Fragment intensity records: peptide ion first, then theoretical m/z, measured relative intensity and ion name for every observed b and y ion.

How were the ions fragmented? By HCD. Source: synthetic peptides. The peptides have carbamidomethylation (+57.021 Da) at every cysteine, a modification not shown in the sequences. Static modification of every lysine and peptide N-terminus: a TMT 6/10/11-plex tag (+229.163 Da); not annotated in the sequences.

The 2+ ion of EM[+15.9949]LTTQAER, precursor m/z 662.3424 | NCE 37
[175.119,100] [y1]
[304.162,5] [y2]
[359.213,47] [b1]
[375.199,8] [y3]
[503.257,10] [y4]
[506.248,9] [b2]
[604.305,37] [y5]
[619.332,11] [b3]
[705.353,21] [y6]
[720.380,13] [b4]
[818.437,25] [y7]
[821.428,9] [b5]
[949.486,11] [b6]
[965.472,5] [y8]
[1020.523,10] [b7]
[1149.566,8] [b8]

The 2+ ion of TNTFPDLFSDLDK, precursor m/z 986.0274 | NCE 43
[331.218,33] [b1]
[376.276,100] [y1]
[445.261,51] [b2]
[491.303,16] [y2]
[546.308,56] [b3]
[604.387,28] [y3]
[693.377,24] [b4]
[719.414,6] [y4]
[806.446,10] [y5]
[905.457,23] [b6]
[953.514,5] [y6]
[1018.541,3] [b7]
[1066.598,6] [y7]
[1165.609,1] [b8]
[1181.625,1] [y8]
[1278.678,8] [y9]
[1367.668,2] [b10]

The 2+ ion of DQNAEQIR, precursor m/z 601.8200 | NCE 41
[175.119,100] [y1]
[288.203,8] [y2]
[345.197,52] [b1]
[416.262,44] [y3]
[473.256,35] [b2]
[545.304,7] [y4]
[587.299,89] [b3]
[616.341,7] [y5]
[658.336,64] [b4]
[730.384,11] [y6]
[787.378,97] [b5]
[858.443,90] [y7]
[915.437,59] [b6]

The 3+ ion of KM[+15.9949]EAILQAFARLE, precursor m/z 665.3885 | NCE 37
[148.060,18] [y1]
[261.145,27] [y2]
[294.218,31] [b1++]
[417.246,12] [y3]
[432.257,51] [b3++]
[467.775,75] [b4++]
[488.283,22] [y4]
[524.317,75] [b5++]
[580.859,41] [b6++]
[587.428,10] [b1]
[635.351,49] [y5]
[644.889,37] [b7++]
[680.407,57] [b8++]
[706.388,100] [y6]
[753.941,14] [b9++]
[789.460,12] [b10++]
[834.447,92] [y7]
[947.531,96] [y8]
[1060.615,31] [y9]
[1131.652,29] [y10]
[1260.695,10] [y11]

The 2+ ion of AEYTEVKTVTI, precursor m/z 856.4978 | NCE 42
[233.150,6] [y2]
[301.207,62] [b1]
[430.250,99] [b2]
[593.313,49] [b3]
[640.369,45] [b7++]
[690.892,22] [b8++]
[694.361,38] [b4]
[740.427,5] [b9++]
[790.524,17] [y5]
[790.950,3] [b10++]
[823.404,100] [b5]
[889.592,8] [y6]
[922.472,36] [b6]
[1018.635,5] [y7]

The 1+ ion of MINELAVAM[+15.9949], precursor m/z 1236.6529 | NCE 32
[166.053,1] [y1]
[237.090,2] [y2]
[361.211,20] [b1]
[474.295,20] [b2]
[588.338,18] [b3]
[717.380,68] [b4]
[830.464,69] [b5]
[901.501,100] [b6]
[1000.570,50] [b7]
[1071.607,19] [b8]

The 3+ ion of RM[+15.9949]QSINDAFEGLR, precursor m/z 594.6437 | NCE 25
[175.119,20] [y1]
[345.224,40] [y3]
[545.779,100] [b7++]
[692.373,60] [y6]
[719.353,60] [b10++]
[747.864,20] [b11++]
[804.406,20] [b12++]
[921.442,20] [y8]

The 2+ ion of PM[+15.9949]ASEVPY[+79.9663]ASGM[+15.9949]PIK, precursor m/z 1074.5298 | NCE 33
[327.223,1] [b1]
[376.276,91] [y1]
[474.258,10] [b2]
[489.360,3] [y2]
[545.295,12] [b3]
[586.413,100] [y3]
[632.328,9] [b4]
[644.814,1] [y9++]
[761.370,47] [b5]
[790.469,7] [y5]
[860.439,80] [b6]
[877.501,6] [y6]
[948.539,5] [y7]
[957.491,2] [b7]
[1200.521,3] [b8]
[1271.558,4] [b9]
[1288.621,29] [y9]
[1358.590,2] [b10]
[1387.689,6] [y10]
[1415.612,3] [b11]
[1516.732,2] [y11]
[1562.647,6] [b12]
[1603.764,3] [y12]
[1772.784,2] [b14]

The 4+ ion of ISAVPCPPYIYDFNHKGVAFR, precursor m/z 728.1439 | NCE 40
[175.119,17] [y1]
[322.187,2] [y2]
[343.254,15] [b1]
[393.224,4] [y3]
[430.286,21] [b2]
[453.790,2] [y6++]
[492.293,2] [y4]
[501.323,72] [b3]
[522.319,3] [y7++]
[549.314,8] [y5]
[579.341,3] [y8++]
[600.392,100] [b4]
[652.682,2] [y14+++]
[652.875,22] [y9++]
[685.033,4] [y15+++]
[697.445,3] [b5]
[710.388,6] [y10++]
[791.920,18] [y11++]
[848.462,16] [y12++]
[857.475,17] [b6]
[906.572,4] [y6]
[929.994,12] [y13++]
[978.520,28] [y14++]
[1027.047,13] [y15++]
[1043.631,3] [y7]
[1157.674,3] [y8]
[1304.743,6] [y9]
[1419.769,4] [y10]
[1582.833,4] [y11]

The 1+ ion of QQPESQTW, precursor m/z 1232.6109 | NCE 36
[205.097,3] [y1]
[306.145,6] [y2]
[358.229,100] [b1]
[486.287,90] [b2]
[583.340,5] [b3]
[712.383,23] [b4]
[747.331,5] [y6]
[799.415,19] [b5]
[927.473,14] [b6]
[1028.521,4] [b7]